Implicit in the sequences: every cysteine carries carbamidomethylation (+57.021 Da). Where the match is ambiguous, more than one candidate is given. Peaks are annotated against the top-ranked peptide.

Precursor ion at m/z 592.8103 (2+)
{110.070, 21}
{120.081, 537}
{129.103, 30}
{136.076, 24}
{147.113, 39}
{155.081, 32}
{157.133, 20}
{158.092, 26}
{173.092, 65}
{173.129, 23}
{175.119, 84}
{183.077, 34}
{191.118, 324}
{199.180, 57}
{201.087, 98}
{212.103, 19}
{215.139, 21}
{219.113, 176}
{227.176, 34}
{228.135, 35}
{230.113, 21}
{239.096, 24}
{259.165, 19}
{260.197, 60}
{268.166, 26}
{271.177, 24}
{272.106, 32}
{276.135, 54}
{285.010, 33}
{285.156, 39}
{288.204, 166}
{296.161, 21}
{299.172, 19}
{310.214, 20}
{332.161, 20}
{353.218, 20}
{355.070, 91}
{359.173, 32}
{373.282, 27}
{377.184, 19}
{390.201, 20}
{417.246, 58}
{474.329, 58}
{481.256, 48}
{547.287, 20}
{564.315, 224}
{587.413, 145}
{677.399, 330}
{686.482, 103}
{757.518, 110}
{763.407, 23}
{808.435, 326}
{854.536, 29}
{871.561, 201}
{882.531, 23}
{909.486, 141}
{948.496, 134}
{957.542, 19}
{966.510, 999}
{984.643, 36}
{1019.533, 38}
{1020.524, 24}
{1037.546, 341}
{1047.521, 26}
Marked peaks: y1 = 175.119, y2 = 288.204, y3 = 417.246, y4 = 564.315, y5 = 677.399, y6 = 808.435, y7 = 909.486, y8 = 966.510, y9 = 1037.546, b2 = 219.113, b3 = 276.135, b4 = 377.184, y1-NH3 = 158.092, y2-NH3 = 271.177, y4-NH3 = 547.287, y8-H2O = 948.496, y9-H2O = 1019.533, y9-NH3 = 1020.524, b4-H2O = 359.173, a2 = 191.118, int(AGT-H2O) = 212.103, int(AGT) = 230.113, int(LFE) = 390.201, immonium F = 120.081
Peptide call: FAGTMLFELR - 0.99
Modified residues: none
Molecular formula: C55H85N13O14S
Matched intensity: 70%
Protein match: PPIase cyclophilin-type domain-containing protein (g.31819, A0A1B6GAN2)
Position in protein: 142-151
Order not fixed by the main ion series: none
Another precursor seems to contribute: EAINAVLTILK (2+, m/z 592.87): y1 = 147.113, b2 = 201.087, y2 = 260.197, y3 = 373.282, y4 = 474.329, y5 = 587.413, y6 = 686.482, y7 = 757.518, y8 = 871.561, y9 = 984.643

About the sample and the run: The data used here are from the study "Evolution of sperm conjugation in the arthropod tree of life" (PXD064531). Sample conditions: organism: Cuerna striata; material: spermatostyles (pooled from several males); extract: SDS-PAGE gel slice, in-gel tryptic digest; fraction: gel slice 3. Peptides were produced with trypsin as the protease. Source instrument: Orbitrap Fusion Lumos.